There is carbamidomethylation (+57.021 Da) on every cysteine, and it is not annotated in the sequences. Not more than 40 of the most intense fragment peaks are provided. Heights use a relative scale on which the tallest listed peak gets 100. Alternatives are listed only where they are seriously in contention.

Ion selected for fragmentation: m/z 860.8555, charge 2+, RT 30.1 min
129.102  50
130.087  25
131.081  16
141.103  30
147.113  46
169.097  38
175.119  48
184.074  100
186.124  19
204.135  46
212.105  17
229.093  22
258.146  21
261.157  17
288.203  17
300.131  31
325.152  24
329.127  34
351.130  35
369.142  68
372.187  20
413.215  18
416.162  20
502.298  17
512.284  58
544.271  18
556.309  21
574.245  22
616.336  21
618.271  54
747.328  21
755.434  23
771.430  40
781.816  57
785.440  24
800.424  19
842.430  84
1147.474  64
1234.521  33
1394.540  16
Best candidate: SAPACSPTSDEPDSDGK
Confidence in the match: 99%
Mods: only the fixed ones | Formula: C67H105N19O32S | Theoretical neutral mass: 1719.6894 Da | Mass error: +4.1 ppm | Intensity explained: 39% | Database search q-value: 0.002 | Protein: Integrin alpha pat-2 (pat-2, P34446) | Organism: Caenorhabditis elegans | Measured neutral mass: 1719.696 Da | Order not fixed by the main ion series: S1-A2, P3-A4, P7-D10, P12-D15
Peak identities:
- 147.113: y_1
- 204.135: y_2
- 618.271: y_6
- 747.328: y_7
- 1147.474: y_11
- 574.245: y_11^2
- 1234.521: y_12
- 1394.540: y_13
- 781.816: y_15^2
- 129.102: y_1-H2O
- 130.087: y_1-NH3
- 186.124: y_2-H2O
- 131.081: a_2
- 329.127: int(PAC)
- 416.162: int(PACS)

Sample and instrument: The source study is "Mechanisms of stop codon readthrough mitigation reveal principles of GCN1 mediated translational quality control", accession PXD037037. The study covers Caenorhabditis elegans and Homo sapiens. Protease: trypsin. The instrument was Q Exactive HF, and the fragmentation method was HCD.